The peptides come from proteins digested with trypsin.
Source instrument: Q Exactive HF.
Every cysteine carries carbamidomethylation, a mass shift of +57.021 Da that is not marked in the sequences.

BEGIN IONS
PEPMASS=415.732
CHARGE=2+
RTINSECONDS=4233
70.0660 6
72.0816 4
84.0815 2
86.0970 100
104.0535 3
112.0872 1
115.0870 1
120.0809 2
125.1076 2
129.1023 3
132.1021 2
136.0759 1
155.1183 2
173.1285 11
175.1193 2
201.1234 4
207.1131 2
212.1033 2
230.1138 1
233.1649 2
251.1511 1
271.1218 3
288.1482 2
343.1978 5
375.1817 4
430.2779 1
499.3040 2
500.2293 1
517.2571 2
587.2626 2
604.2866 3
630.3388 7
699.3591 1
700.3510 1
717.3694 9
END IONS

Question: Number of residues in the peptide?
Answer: The peptide is 7 residues long.

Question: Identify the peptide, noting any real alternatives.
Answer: LSMRPNI, probability 0.99

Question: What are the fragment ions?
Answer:
70.0660 P immonium
86.0970 L/I immonium
104.0535 M immonium
112.0872 R-NH3 immonium
132.1021 y1
173.1285 a2
201.1234 b2
212.1033 int. PN
288.1482 int. MR
343.1978 y3
375.1817 int. SMR
499.3040 y4
630.3388 y5
699.3591 b6
700.3510 y6-NH3
717.3694 y6

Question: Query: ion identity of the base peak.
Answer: The identity of the m/z 86.0970 peak is L/I immonium: the immonium ion of leucine or isoleucine.

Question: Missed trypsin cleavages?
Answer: No.

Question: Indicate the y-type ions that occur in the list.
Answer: y1, y3, y4, y5 and y6.